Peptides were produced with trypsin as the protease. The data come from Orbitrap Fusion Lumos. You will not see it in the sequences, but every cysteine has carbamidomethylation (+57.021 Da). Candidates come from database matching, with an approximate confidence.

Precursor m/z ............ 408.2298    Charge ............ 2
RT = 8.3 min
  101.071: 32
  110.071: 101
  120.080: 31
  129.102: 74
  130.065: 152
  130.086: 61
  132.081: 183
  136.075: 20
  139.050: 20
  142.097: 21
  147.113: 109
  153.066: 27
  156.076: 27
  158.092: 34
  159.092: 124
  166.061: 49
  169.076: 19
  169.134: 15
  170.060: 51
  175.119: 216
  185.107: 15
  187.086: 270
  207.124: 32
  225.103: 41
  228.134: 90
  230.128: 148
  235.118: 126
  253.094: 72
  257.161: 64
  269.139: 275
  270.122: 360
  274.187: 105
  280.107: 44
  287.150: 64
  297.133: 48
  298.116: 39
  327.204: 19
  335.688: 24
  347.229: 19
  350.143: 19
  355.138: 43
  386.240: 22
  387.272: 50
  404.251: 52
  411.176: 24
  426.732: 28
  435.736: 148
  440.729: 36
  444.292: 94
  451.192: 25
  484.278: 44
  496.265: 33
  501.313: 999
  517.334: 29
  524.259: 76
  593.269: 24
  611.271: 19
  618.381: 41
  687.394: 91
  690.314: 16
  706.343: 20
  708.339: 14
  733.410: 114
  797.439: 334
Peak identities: a1 (101.07), y1-NH3 (158.09), imm(W) (159.09), y1 (175.12), internal-GGL (228.13), y2-NH3 (257.16), y2 (274.19), a2 (287.15), b2-H2O (297.13), b2-NH3 (298.12), internal-GGLV (327.20), y6-NH3++ (335.69), b3-NH3 (355.14), y3 (387.27), b4-H2O (411.18), y4 (444.29), y5 (501.31), b5-H2O (524.26), y6 (687.39)
First choice: QWGGLVR [almost certain, 99%]
Mods: none
Precursor mass error: +0.1 ppm
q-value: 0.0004
Observed mass: 814.445 Da